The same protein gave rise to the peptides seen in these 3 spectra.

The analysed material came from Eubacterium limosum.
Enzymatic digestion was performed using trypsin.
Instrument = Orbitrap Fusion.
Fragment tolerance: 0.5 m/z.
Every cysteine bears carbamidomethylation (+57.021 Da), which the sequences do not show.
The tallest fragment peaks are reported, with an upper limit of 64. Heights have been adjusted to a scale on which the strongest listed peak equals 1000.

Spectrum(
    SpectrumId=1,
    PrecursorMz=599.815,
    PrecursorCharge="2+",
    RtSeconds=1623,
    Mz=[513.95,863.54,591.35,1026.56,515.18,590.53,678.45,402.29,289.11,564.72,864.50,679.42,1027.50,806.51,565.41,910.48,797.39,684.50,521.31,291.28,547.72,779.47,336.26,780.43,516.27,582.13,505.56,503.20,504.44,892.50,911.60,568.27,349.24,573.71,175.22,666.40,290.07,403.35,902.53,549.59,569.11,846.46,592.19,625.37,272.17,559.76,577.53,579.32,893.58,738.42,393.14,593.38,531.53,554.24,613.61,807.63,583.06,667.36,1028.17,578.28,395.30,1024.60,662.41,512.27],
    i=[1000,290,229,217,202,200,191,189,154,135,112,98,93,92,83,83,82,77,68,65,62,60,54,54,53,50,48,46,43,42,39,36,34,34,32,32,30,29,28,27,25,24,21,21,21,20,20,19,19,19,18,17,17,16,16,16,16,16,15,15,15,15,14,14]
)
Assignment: TAYGQYLINR
Reliability: very strong, 99%
Ions assigned: 175.22 y1; 289.11 y2; 402.29 y3; 678.45 y5; 806.51 y6; 863.54 y7; 1026.56 y8; 513.95 y8(2+); 336.26 b3; 521.31 b5; 797.39 b7; 910.48 b8; 1024.60 b9; 272.17 y2-NH3; 846.46 y7-NH3; 503.20 b5-H2O; 666.40 b6-H2O; 779.47 b7-H2O; 892.50 b8-H2O; 403.35 y3 M+1; 679.42 y5 M+1; 807.63 y6 M+1; 864.50 y7 M+1; 911.60 b8 M+1; 1027.50 y8 M+1

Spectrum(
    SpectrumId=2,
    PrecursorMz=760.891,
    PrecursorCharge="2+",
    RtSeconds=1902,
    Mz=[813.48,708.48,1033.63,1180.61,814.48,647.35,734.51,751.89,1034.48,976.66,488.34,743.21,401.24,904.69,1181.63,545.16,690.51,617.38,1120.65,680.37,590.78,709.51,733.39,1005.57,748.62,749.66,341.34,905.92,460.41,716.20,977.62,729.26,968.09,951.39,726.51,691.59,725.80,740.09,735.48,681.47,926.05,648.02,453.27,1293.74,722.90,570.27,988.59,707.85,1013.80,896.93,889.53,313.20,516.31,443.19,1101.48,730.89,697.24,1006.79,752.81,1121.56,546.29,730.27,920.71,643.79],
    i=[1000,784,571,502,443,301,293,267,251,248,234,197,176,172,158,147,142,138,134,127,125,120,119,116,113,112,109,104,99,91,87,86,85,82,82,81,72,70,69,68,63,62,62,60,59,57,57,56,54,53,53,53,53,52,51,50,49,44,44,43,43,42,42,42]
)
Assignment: GAVIFGYPVTDPER
Reliability: very strong, 99%
Ions assigned: 401.24 y3; 516.31 y4; 617.38 y5; 813.48 y7; 976.66 y8; 1033.63 y9; 1180.61 y10; 590.78 y10(2+); 1293.74 y11; 647.35 y11(2+); 341.34 b4; 488.34 b5; 708.48 b7; 904.69 b9; 1005.57 b10; 1120.65 b11; 690.51 b7-H2O; 988.59 b10-NH3; 313.20 a4; 460.41 a5; 751.89 parent-H2O(2+); 691.59 b7-H2O M+1; 709.51 b7 M+1; 814.48 y7 M+1; 977.62 y8 M+1; 1034.48 y9 M+1; 1121.56 b11 M+1; 1181.63 y10 M+1

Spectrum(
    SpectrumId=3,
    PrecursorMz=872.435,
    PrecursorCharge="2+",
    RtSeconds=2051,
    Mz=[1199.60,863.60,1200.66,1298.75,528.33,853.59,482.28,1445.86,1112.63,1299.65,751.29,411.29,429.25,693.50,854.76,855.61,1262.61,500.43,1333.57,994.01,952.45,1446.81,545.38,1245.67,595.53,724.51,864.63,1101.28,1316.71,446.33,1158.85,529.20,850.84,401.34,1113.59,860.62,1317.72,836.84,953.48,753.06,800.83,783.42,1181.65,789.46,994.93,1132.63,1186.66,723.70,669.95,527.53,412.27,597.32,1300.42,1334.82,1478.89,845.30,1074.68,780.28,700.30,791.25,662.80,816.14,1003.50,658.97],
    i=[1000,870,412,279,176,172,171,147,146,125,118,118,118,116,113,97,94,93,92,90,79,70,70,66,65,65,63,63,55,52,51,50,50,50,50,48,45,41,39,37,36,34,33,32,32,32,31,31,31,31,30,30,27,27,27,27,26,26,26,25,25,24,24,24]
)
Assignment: QGLFVSCVEEIAYTK
Reliability: very strong, 99%
Ions assigned: 411.29 y3; 482.28 y4; 595.53 y5; 724.51 y6; 853.59 y7; 952.45 y8; 1112.63 y9; 1199.60 y10; 1298.75 y11; 1445.86 y12; 446.33 b4; 545.38 b5; 1262.61 b11; 1333.57 b12; 1181.65 y10-H2O; 429.25 b4-NH3; 527.53 b5-H2O; 528.33 b5-NH3; 1003.50 b9-NH3; 1132.63 b10-NH3; 1245.67 b11-NH3; 1316.71 b12-NH3; 1478.89 b13-H2O; 863.60 parent-H2O(2+); 412.27 y3 M+1; 529.20 b5-NH3 M+1; 854.76 y7 M+1; 953.48 y8 M+1; 1113.59 y9 M+1; 1200.66 y10 M+1; 1299.65 y11 M+1; 1317.72 b12-NH3 M+1; 1446.81 y12 M+1

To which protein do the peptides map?
Glucose-1-phosphate thymidylyltransferase (rfbA, A0AAC9QTH1).

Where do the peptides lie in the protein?
GAVIFGYPVTDPER (129-142), QGLFVSCVEEIAYTK (244-258), TAYGQYLINR (276-285).

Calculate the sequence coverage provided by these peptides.
covered=39; length=293 residues; coverage=13%